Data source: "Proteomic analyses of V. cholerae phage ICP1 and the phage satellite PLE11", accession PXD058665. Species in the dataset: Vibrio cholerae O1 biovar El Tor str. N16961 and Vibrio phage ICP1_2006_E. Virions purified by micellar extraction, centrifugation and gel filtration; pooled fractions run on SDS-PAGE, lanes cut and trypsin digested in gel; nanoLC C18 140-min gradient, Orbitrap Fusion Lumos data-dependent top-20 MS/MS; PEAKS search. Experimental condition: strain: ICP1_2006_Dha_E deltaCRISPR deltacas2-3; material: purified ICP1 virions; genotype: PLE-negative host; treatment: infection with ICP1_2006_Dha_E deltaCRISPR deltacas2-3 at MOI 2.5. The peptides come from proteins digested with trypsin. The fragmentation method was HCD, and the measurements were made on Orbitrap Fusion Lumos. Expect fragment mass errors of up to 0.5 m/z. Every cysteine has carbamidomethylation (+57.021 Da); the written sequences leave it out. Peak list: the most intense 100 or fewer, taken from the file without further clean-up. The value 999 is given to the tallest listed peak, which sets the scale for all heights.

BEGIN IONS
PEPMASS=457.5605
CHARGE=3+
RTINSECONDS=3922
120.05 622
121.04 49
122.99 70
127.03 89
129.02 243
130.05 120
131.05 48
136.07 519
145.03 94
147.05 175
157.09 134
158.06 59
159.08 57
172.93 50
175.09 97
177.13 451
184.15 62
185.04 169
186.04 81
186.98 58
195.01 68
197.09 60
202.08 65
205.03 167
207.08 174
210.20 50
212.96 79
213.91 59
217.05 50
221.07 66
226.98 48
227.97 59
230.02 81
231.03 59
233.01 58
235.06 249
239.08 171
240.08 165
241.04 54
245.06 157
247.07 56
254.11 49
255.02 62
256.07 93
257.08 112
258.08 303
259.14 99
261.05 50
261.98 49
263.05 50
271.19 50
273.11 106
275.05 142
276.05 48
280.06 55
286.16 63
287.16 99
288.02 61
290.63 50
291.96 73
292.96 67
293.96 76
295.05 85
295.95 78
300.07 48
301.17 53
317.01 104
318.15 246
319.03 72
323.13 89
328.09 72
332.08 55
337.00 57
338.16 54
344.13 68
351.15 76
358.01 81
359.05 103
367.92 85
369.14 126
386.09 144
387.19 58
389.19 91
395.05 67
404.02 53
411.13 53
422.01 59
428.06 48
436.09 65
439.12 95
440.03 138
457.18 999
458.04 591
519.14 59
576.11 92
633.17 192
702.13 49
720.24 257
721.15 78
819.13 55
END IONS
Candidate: GFIAYVSGGDEQK - near certain, 99%
Elemental formula: C61H91N15O21
Theoretical neutral mass: 1369.6514 Da
Mass error: +6.0 ppm
Intensity explained: 34%
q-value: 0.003
Neutral mass: 1369.660 Da
Residues the ladder does not order: G1-F2, Y5-V6, D10-E11
Fragment annotation: 120.05 is F immonium, 129.02 is y1-H2O, 136.07 is Y immonium, 147.05 is y1, 177.13 is a2, 205.03 is b2, 257.08 is y2-H2O, 258.08 is y2-NH3, 275.05 is y2, 300.07 is b3-H2O, 317.01 is y6++ or b6-H2O++, 318.15 is b3, 386.09 is y3-H2O, 389.19 is b4, 519.14 is y4, 576.11 is y5, 633.17 is y6, 720.24 is y7, 721.15 is y7 M+1